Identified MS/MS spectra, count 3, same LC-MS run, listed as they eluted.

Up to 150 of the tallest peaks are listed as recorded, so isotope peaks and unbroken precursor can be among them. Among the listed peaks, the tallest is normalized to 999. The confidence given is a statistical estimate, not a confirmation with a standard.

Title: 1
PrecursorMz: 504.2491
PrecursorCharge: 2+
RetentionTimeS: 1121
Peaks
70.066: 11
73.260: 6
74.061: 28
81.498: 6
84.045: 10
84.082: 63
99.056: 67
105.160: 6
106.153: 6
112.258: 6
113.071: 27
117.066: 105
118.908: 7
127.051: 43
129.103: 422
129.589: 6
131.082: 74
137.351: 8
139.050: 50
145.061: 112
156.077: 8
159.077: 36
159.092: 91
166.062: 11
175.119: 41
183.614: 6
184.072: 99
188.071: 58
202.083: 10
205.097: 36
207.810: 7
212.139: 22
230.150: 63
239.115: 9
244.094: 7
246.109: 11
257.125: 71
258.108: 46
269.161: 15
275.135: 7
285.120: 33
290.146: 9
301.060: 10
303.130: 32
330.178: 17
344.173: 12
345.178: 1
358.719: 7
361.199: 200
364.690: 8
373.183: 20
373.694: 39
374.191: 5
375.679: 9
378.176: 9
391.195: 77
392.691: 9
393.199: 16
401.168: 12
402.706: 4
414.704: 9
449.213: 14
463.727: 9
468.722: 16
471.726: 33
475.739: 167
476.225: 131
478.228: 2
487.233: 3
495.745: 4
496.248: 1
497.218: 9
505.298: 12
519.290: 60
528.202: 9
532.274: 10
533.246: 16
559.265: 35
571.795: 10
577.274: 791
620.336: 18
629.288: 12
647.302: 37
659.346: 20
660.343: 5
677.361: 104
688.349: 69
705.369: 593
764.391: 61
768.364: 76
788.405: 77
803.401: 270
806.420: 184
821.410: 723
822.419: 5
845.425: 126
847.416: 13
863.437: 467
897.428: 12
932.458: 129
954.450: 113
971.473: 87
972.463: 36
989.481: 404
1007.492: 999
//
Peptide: GSGTKTDRW (0.99)
Assigned peaks: T immonium 74.06; K-NH3 immonium 84.08; a2 117.07; b2-H2O 127.05; int(GT-CO) 131.08; b2 145.06; int(GT) 159.08; W immonium 159.09; b3-H2O 184.07; b3 202.08; y1 205.10; int(TK-H2O) 212.14; int(TK) 230.15; int(SGT) 246.11; a4 275.14; b4-H2O 285.12; b4 303.13; y2-NH3 344.17; int(KTD) 345.18; y2 361.20; int(TDR) 373.18; b8-H2O 2+ 393.20; y8 2+ 475.74; y3 476.23; b6 532.27; y4-H2O 559.27; y4 577.27; b7-H2O 629.29; b7 647.30; y5-NH3 688.35; y5 705.37; y6-H2O 788.41; b8 803.40; y6 806.42; y7-H2O 845.43; y7 863.44; y8-H2O 932.46; p 1007.49

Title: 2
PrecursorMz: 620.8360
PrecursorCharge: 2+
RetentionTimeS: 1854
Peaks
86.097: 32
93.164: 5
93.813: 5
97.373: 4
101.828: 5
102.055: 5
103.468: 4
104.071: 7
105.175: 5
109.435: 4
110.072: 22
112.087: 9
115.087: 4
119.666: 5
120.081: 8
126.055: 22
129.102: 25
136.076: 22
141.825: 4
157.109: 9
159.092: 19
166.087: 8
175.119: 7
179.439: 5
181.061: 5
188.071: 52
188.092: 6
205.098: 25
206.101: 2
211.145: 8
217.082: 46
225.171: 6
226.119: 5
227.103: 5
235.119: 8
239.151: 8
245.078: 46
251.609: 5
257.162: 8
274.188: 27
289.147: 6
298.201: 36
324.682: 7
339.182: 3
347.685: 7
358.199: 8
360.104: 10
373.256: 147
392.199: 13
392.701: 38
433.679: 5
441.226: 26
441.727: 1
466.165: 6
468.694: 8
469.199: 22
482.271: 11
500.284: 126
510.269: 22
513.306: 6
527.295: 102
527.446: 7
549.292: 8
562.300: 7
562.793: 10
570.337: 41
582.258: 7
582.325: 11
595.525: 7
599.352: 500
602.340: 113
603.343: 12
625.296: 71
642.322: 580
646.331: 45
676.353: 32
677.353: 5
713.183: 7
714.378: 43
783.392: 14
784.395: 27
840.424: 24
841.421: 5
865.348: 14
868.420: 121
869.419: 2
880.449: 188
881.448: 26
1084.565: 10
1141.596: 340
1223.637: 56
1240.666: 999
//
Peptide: RLAADDPEVRV (0.90)
Assigned peaks: L/I immonium 86.10; E immonium 102.06; R-NH3 immonium 112.09; int(PE) 227.10; y2-NH3 257.16; y2 274.19; y3 373.26; int(PEVR) 482.27; b5-NH3 510.27; b5 527.30; b10 2+ 562.30; y5-NH3 582.33; y5 599.35; b6-NH3 625.30; b6 642.32; y6 714.38; a8 840.42; a8 13C 841.42; b8 868.42; b8 13C 869.42; y10 1084.57; p 1240.67

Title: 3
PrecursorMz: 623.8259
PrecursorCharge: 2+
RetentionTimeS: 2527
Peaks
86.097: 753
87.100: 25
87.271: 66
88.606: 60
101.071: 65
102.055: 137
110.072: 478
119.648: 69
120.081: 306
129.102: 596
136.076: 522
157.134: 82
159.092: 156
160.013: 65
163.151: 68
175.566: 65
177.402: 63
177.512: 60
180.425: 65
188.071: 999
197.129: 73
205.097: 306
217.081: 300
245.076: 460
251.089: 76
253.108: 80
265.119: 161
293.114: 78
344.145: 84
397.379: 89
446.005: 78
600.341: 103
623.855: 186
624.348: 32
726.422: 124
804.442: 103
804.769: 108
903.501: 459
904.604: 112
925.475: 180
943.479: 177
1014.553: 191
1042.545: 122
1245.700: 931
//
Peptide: DEVVARTATVW (0.99)
Assigned peaks: E immonium 102.06; W immonium 159.09; y1 205.10; a2 217.08; b2 245.08; b3 344.15; y7 804.44; y8 903.50; b9-H2O 925.48; b9 943.48; a10 1014.55; b10 1042.55

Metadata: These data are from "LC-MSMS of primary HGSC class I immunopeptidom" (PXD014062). Sample from Homo sapiens. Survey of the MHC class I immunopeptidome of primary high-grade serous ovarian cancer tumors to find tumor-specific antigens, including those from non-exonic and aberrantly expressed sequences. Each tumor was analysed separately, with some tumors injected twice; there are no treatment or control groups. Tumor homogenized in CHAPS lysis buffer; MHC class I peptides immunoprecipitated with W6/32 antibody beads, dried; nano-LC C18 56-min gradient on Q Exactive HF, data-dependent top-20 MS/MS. Take into account that no protease digestion was applied to these peptides. MS/MS acquired on Q Exactive HF.